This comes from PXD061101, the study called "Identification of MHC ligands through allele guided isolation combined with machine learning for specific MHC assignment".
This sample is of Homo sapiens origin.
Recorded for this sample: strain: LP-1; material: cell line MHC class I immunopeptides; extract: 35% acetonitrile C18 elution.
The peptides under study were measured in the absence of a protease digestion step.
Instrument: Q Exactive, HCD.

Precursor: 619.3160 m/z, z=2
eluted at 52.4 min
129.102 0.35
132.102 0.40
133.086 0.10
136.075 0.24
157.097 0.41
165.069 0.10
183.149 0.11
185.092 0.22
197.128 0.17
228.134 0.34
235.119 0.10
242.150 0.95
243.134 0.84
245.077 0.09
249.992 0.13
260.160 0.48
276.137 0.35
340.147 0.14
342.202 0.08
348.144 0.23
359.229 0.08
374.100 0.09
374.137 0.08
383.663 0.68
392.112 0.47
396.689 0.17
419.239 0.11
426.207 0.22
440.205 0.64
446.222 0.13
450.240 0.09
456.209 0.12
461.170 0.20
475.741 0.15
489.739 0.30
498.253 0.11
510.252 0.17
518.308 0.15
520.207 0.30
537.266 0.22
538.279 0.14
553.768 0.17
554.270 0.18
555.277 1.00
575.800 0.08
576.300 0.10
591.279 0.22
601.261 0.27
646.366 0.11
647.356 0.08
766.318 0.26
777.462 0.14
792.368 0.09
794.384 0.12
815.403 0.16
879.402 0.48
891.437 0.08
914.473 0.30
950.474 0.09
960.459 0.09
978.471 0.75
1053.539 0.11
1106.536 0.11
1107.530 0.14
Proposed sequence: SPM[Oxidation]EPHALVQL, probability 99%
Modifications: oxidation on M3
Chemical formula: C54H88N14O17S
Mass error: +0.2 ppm
Share of listed intensity explained: 61%
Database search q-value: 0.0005
Protein match: Suppressor of tumorigenicity 14 protein (ST14, Q9Y5Y6)
Measured neutral mass: 1236.617 Da
Fragment ions: {"132.10": "y1", "157.10": "a2", "185.09": "b2", "228.13": "int VQ", "235.12": "int PH", "242.15": "y2-H2O", "243.13": "y2-NH3", "260.16": "y2", "342.20": "y3-NH3", "348.14": "b6++", "359.23": "y3", "374.14": "int PM[Oxidation]E", "383.66": "b7++", "419.24": "int PHAL", "440.21": "b8++", "461.17": "b4", "489.74": "b9++", "518.31": "int PHALV", "553.77": "b10++", "554.27": "b10++ isotope", "575.80": "y10++", "576.30": "y10++ isotope", "646.37": "int PHALVQ", "766.32": "b7", "777.46": "y7", "815.40": "b8-CH4SO", "879.40": "b8", "914.47": "b9-CH4SO", "950.47": "a9", "960.46": "b9-H2O", "978.47": "b9", "1053.54": "y9", "1106.54": "b10", "1107.53": "b10 isotope"}